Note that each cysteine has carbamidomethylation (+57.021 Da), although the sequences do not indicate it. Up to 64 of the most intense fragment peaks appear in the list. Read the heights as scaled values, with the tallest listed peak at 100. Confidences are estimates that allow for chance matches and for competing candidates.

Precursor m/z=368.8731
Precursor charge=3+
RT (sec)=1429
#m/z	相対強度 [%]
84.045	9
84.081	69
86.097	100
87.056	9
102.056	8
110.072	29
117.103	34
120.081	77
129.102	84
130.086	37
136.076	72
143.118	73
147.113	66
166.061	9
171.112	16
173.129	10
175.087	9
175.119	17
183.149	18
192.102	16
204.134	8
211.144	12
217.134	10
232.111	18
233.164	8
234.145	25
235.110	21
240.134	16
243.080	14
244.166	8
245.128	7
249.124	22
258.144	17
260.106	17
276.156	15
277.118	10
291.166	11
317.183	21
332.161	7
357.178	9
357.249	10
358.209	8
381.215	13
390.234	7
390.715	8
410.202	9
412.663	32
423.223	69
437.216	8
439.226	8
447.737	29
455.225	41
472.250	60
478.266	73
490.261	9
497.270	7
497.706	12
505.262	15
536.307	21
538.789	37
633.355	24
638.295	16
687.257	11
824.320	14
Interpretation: KQTNPLFEK (confidence 99%)
Chemical formula: C50H81N13O15; Precursor error: -0.0 ppm; Explained intensity: 48%; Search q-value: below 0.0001; Residues the ladder does not order: K1-T3
Fragment matches: {"y1": 147.11, "y2": 276.16, "y3": 423.22, "y4": 536.31, "y5": 633.36, "y5^2": 317.18, "b3": 358.21, "b4": 472.25, "y1-H2O": 129.10, "y1-NH3": 130.09, "y2-H2O": 258.14, "b2-NH3": 240.13, "b2-H2O^2": 120.08, "b4-NH3": 455.23, "imm E-H2O": 84.05, "imm K-NH3": 84.08, "imm L/I": 86.10, "imm N": 87.06, "imm E": 102.06}

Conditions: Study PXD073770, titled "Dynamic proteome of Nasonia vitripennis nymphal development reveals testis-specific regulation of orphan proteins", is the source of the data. The sample was obtained from Nasonia vitripennis. Proteins were subjected to digestion with trypsin. Instrument for these spectra: Q Exactive HF.